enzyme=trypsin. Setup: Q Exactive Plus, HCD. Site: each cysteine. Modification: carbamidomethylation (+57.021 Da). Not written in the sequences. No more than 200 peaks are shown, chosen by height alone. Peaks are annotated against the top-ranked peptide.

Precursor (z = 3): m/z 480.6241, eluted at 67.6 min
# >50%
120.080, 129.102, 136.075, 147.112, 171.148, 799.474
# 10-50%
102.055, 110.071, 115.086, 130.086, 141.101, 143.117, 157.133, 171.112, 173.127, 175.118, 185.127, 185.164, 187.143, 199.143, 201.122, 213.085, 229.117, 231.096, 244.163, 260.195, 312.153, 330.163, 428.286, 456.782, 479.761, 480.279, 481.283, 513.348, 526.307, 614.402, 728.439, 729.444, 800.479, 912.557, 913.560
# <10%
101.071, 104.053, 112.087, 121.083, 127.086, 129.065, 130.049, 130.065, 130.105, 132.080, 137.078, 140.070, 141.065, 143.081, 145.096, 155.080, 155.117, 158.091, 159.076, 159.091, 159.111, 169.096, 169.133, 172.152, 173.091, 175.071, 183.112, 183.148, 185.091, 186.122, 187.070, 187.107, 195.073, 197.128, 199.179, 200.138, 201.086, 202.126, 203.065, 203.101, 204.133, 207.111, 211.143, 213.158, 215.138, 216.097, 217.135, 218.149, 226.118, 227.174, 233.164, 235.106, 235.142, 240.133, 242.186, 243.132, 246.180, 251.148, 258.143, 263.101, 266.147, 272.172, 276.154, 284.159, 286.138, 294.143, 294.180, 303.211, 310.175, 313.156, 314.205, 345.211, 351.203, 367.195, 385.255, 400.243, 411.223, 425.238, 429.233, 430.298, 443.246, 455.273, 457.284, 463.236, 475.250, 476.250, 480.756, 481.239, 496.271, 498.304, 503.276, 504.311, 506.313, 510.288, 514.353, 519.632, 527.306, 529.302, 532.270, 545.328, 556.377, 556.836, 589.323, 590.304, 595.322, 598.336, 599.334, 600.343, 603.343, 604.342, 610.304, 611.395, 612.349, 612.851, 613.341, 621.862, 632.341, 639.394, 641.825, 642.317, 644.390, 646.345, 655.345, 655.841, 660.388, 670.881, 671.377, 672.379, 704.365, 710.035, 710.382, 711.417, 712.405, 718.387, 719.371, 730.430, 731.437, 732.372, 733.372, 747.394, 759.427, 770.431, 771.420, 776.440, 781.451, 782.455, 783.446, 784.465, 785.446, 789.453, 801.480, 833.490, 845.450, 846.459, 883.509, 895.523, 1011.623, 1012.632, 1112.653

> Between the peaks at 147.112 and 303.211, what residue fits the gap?
Measured gap 156.099 versus residue mass 156.101: a match to arginine (R).

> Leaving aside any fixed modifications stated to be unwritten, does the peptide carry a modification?
No.

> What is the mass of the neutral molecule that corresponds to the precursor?
Multiplying (m/z − 1.00728) by 3 gives a neutral mass of 1438.850 Da.

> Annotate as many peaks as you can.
[(147.112, "y1 +K"), (303.211, "y2 +R"), (513.348, "y4 +PL"), (728.439, "y6 +NT"), (799.474, "y7 +A"), (400.243, "y7^2"), (912.557, "y8 +L"), (456.782, "y8^2"), (1011.623, "y9 +V"), (506.313, "y9^2"), (556.836, "y10^2 +T"), (199.143, "b2 +VV"), (429.233, "b4 +ET"), (129.102, "y1-H2O"), (130.086, "y1-NH3"), (200.138, "y3-NH3^2"), (711.417, "y6-NH3"), (895.523, "y8-NH3"), (310.175, "b3-H2O"), (411.223, "b4-H2O"), (510.288, "b5-H2O"), (171.148, "a2"), (312.153, "int VET-H2O"), (314.205, "int TVL"), (330.163, "int VET"), (443.246, "int ETVL"), (102.055, "imm E"), (112.087, "imm R-NH3"), (172.152, "a2 isotope"), (313.156, "int VET-H2O isotope"), (457.284, "y8^2 isotope"), (514.353, "y4 isotope"), (729.444, "y6 isotope"), (800.479, "y7 isotope"), (801.480, "y7 2nd isotope"), (913.560, "y8 isotope"), (1012.632, "y9 isotope")]

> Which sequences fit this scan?
VVETVLANTPLRK
Confidence in the match: 98%